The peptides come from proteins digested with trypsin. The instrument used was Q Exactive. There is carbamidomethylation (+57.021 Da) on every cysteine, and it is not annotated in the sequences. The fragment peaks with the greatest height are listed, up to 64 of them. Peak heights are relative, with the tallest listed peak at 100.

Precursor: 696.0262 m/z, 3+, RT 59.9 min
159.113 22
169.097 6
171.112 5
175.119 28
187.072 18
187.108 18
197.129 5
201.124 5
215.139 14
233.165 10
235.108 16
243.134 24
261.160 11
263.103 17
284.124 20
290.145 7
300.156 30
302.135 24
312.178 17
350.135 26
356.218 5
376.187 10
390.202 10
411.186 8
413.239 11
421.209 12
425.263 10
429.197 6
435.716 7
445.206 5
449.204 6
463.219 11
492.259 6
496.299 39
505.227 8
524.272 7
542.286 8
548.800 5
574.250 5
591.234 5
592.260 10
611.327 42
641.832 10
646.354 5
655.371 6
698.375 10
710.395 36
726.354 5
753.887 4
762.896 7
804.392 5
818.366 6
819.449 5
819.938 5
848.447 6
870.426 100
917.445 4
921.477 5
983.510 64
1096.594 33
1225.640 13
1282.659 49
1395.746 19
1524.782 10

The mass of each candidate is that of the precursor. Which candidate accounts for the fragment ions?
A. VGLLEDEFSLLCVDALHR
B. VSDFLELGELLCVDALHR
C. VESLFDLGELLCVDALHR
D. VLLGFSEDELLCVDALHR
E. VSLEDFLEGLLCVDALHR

Final answer: B, VSDFLELGELLCVDALHR.

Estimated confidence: 99%
Peak assignments:
a_2: 159.11
b_2-H2O: 169.10
internal LG: 171.11
y_1: 175.12
internal GE: 187.07
b_2: 187.11
internal LE-CO: 215.14
internal FL-CO: 233.17
internal DF-CO: 235.11
internal LE: 243.13
internal FL: 261.16
internal DF: 263.10
b_3-H2O: 284.12
internal ELG: 300.16
b_3: 302.14
y_2: 312.18
internal SDF: 350.14
internal LEL: 356.22
internal DFL: 376.19
internal FLE: 390.20
internal LELG: 413.24
a_4: 421.21
y_3: 425.26
internal ELGE: 429.20
y_7²⁺: 435.72
b_4: 449.20
internal SDFL: 463.22
y_8²⁺: 492.26
y_4: 496.30
internal DFLE: 505.23
y_9²⁺: 548.80
y_5: 611.33
y_11²⁺: 641.83
y_12²⁺: 698.38
y_6: 710.40
y_13-H2O²⁺: 753.89
y_13²⁺: 762.90
y_7: 870.43
y_8: 983.51
y_9: 1096.59
y_10: 1225.64
y_11: 1282.66
y_12: 1395.75
y_13: 1524.78